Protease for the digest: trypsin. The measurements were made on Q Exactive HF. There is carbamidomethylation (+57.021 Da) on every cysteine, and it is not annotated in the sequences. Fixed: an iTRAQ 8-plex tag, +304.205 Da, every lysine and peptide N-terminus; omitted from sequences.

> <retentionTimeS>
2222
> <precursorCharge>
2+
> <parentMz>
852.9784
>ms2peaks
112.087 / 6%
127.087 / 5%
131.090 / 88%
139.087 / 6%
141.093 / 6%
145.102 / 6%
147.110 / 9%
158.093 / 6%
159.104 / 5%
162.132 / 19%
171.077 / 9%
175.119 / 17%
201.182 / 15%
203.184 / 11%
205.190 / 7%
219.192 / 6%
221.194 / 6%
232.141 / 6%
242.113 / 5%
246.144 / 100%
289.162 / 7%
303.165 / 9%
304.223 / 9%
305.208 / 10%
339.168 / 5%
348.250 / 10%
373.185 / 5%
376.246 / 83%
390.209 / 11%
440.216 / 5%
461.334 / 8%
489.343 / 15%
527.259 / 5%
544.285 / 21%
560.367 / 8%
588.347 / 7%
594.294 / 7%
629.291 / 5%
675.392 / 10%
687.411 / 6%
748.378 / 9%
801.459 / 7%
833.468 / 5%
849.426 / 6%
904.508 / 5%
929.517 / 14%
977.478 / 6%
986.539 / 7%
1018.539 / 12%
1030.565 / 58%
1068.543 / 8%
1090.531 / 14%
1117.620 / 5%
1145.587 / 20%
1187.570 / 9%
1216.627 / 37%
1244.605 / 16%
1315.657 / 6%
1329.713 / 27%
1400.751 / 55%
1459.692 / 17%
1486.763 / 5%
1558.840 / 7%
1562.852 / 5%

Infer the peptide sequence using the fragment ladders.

The precursor, m/z 852.9784 with charge state 2+, has neutral mass 1703.942 Da.

Beginning at water plus a proton (19.018), read the y ions from the C-terminus:
y1 175.119: +156.101 = R
y2 232.141: +57.022 = G
y3 289.162: +57.021 = G
y4 390.209: +101.047 = T
y6 588.347: +198.138 = tentatively V + V
y7 687.411: +99.064 = V
y8 801.459: +114.048 = N
y 929.517: +128.058 = a gap that fits Q, or A + G (order open)
y 1030.565: +101.048 = T
y 1145.587: +115.022 = D
y 1216.627: +71.040 = A
y 1329.713: +113.086 = L/I
From the final y ion to the whole peptide (MH+): 375.24 = A with the terminal +304.21

From a start of one proton (1.007), the b ions read from the N-terminal end:
b1 376.246: +375.239 = A with the terminal +304.21
b3 560.367: +184.121 = a gap that fits A + L/I (order open)
b4 675.392: +115.025 = D
b6 833.468: +158.076 = a gap that fits A + S, or G + T (order open)
b7 904.508: +71.040 = A
b8 1018.539: +114.031 = N
b9 1117.620: +99.081 = V

Across the two ladders, b 833.468 to the complement of y 929.517: 57.03 = G

Reading, N- to C-terminus: ALADTGANV[198.138]TGGR (unresolved stretches are given as masses). Each L may be isoleucine.

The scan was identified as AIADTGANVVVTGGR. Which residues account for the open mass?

Gap 198.138 -> VV (198.137)
Calculated mass 1703.947 Da; observed 1703.942 Da.

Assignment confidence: 99%
Ions assigned:
112.087 R-17 immonium
158.093 y1-17
175.119 y1
232.141 y2
289.162 y3
348.250 a1
373.185 y4-17
376.246 b1
390.209 y4
461.334 a2
560.367 b3
588.347 y6
675.392 b4
687.411 y7
801.459 y8
833.468 b6
904.508 b7
929.517 y10
1018.539 b8
1030.565 y11
1117.620 b9
1145.587 y12
1216.627 y13
1329.713 y14